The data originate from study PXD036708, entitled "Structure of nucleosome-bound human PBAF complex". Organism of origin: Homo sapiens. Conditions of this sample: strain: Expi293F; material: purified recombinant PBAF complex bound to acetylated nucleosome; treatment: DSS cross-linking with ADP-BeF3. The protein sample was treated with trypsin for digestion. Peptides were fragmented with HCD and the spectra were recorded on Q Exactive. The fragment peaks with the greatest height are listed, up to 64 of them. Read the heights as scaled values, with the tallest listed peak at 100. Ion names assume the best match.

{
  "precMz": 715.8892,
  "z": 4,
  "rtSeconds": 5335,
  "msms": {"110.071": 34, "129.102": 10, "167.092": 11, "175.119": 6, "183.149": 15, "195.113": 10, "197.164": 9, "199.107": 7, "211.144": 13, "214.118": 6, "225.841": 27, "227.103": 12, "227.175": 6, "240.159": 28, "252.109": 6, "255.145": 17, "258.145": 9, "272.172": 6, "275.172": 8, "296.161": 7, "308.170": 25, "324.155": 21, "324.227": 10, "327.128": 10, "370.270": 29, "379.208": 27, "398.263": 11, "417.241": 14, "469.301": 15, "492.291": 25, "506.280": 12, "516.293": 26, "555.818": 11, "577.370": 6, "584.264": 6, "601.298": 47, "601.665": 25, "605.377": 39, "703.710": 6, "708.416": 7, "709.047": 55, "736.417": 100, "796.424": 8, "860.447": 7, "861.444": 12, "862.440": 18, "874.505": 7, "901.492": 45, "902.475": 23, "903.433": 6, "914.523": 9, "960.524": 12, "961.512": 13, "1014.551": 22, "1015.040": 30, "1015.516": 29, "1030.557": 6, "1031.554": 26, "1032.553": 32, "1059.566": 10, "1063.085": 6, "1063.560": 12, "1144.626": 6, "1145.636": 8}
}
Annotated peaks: imm(H) (110.07), y1-18 (129.10), int(PI-28) (183.15), int(PP) (195.11), int(PE-28) (199.11), int(PI) (211.14), int(PE) (227.10), int(LL) (227.18), int(NH) (252.11), y2-17 (258.15), y2 (275.17), b2 (308.17), int(PPE) (324.16), int(PII) (324.23), int(DPN) (327.13), b3 (379.21), b7^2 (417.24), b4 (492.29), y5-17 (584.26), y5 (601.30), b5 (605.38), y19^3 (709.05), b6 (736.42), y14^2 (796.42), y16^2 (901.49), b16-18^2 (914.52), y18^2 (1014.55), y9 (1015.52), b9 (1059.57), y19^2 (1063.09)
Match: [+57.0215]-LHALLMPPEPIIINHVISVDPNDQK
Confidence: long shot
Not ruled out: LH[+57.0215]ALLMPPEPIIINHVISVDPNDQK - long shot